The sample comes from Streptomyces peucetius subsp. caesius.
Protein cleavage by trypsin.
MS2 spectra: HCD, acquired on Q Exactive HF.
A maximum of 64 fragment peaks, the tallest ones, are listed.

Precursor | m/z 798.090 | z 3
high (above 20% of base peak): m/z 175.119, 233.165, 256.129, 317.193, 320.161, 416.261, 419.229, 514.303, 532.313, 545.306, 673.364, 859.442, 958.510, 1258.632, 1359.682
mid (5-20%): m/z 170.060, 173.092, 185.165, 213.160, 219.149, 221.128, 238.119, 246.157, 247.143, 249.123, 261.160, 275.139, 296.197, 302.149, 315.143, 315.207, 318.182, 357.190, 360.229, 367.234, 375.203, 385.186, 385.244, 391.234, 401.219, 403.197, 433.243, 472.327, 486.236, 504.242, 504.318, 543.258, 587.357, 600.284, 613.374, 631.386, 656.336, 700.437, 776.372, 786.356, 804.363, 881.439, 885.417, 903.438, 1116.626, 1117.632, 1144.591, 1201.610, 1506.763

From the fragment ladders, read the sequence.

Given a precursor m/z of 798.090 and a charge of 3+, the neutral mass equals 2391.248 Da.

Starting from water plus a proton (19.018), the y series reads from the C-terminus:
y1 175.119: +156.101 = R
y2 246.157: +71.038 = A
y3 317.193: +71.036 = A
y4 416.261: +99.068 = V
y5 545.306: +129.045 = E
y6 673.364: +128.058 = Q
y7 859.442: +186.078 = W
y8 958.510: +99.068 = V
y9 1144.591: +186.081 = W
y10 1201.610: +57.019 = G
y11 1258.632: +57.022 = G
y12 1359.682: +101.050 = T
y13 1506.763: +147.081 = F
Between the last y ion and the whole peptide (MH+): 885.49 = a gap of unknown composition

b ladder, read from the N-terminal end, beginning with a proton (1.007):
b2 173.092: +172.085 = a mass that would fit A + T
b3 320.161: +147.069 = F
b4 419.229: +99.068 = V
b5 532.313: +113.084 = L/I
b6 631.386: +99.073 = V

Between the cleavages of b 631.386 and y 1506.763, by the precursor mass: 255.11 = a gap of unknown composition

From these steps alone: (172.085 Da)FVLV(255.11 Da)FTGGWVWQEVAAR. L = Leu or Ile.

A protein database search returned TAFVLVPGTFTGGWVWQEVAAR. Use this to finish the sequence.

TA weighs 172.085, for the gap of 172.085.
PGT weighs 255.122, for the gap of 255.11.
The peptide's calculated mass is 2391.238 Da.

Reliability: 0.99
Fragment matches: [(173.092, "b2"), (175.119, "y1"), (185.165, "int(VL-CO)"), (213.160, "int(VL)"), (219.149, "int(FV-CO)"), (221.128, "int(TF-CO)"), (238.119, "int(PGT-H2O)"), (246.157, "y2"), (247.143, "int(FV)"), (249.123, "int(TF)"), (256.129, "int(PGT)"), (302.149, "b3-H2O"), (315.143, "int(WQ)"), (317.193, "y3"), (318.182, "int(AFV)"), (320.161, "b3"), (360.229, "int(FVL)"), (367.234, "int(LVPG)"), (391.234, "a4"), (401.219, "b4-H2O"), (403.197, "int(PGTF)"), (416.261, "y4"), (419.229, "b4"), (504.242, "int(PGTFT)"), (504.318, "a5"), (514.303, "b5-H2O"), (532.313, "b5"), (543.258, "int(VWQE)"), (545.306, "y5"), (613.374, "b6-H2O"), (631.386, "b6"), (656.336, "y6-NH3"), (673.364, "y6"), (859.442, "y7"), (881.439, "y16^2"), (958.510, "y8"), (1144.591, "y9"), (1201.610, "y10"), (1258.632, "y11"), (1359.682, "y12"), (1506.763, "y13")]